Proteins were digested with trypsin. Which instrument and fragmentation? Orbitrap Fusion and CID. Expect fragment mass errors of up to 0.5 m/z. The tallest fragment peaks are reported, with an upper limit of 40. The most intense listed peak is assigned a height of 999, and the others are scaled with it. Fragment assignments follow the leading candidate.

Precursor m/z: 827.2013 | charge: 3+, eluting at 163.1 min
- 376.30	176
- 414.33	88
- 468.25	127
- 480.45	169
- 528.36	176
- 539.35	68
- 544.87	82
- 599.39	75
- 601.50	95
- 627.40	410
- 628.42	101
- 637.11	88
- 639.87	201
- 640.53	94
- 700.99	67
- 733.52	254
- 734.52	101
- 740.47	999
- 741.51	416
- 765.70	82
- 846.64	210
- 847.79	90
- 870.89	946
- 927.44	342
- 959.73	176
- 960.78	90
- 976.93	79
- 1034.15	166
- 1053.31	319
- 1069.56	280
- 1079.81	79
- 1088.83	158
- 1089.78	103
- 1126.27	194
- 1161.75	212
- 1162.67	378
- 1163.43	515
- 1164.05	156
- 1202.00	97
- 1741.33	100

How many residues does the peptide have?
16 residues in total.

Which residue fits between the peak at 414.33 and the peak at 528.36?
Spacing 114.03 -> asparagine (N), residue mass 114.04.

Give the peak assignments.
376.30 is y1+, 414.33 is b2+, 480.45 is y4++, 528.36 is b3+, 544.87 is y5++, 599.39 is a4+, 601.50 is y6++, 627.40 is b4+, 628.42 is b4+ M+1, 637.11 is y7++, 639.87 is b10++, 700.99 is y8++, 733.52 is y2+, 734.52 is y2+ M+1, 740.47 is b5+, 741.51 is b5+ M+1, 765.70 is y9++, 846.64 is y3+, 847.79 is y3+ M+1, 870.89 is y11++, 927.44 is y12++, 959.73 is y4+, 960.78 is y4+ M+1, 976.93 is y13++, 1034.15 is y14++, 1069.56 is y15++, 1079.81 is b8+, 1088.83 is y5+, 1089.78 is y5+ M+1, 1202.00 is y6+

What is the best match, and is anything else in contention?
[+229.1629]-LANVIPLEQAIELLK[+229.1629]K[+229.1629] (99%)

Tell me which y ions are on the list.
y1, y2, y3, y4, y5, y6, y7, y8, y9, y11, y12, y13, y14 and y15.

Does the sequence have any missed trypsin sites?
The count is 1, after K15.

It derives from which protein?
pyruvate dehydrogenase (NADP(+)) (B0F472), residues 568 to 583 (other genes whose proteins hold it: 1).

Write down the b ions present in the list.
b2, b3, b4, b5, b8 and b10.